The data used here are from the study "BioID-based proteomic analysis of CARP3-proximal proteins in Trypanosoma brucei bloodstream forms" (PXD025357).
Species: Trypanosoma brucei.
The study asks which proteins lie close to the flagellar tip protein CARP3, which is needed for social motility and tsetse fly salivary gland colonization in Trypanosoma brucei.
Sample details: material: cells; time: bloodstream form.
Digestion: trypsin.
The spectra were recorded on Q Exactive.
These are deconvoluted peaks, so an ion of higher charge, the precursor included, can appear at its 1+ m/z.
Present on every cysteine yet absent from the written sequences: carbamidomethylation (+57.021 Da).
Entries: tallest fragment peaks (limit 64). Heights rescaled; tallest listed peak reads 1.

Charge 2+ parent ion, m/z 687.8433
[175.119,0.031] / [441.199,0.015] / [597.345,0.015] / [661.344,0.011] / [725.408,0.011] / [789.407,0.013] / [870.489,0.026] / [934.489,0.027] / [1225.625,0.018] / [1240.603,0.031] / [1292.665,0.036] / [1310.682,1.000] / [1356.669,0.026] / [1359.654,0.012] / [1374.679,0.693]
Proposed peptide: [Gln->pyro-Glu]-QSLEQQSLM[Oxidation]RR
Confidence: 60%
Neutral mass: 1373.672 Da
Explained peaks: p at 1374.68, y1 at 175.12, y7 at 934.49, y7-CH4SO at 870.49, b4 at 441.20, y6-NH3 at 789.41, y5-NH3 at 661.34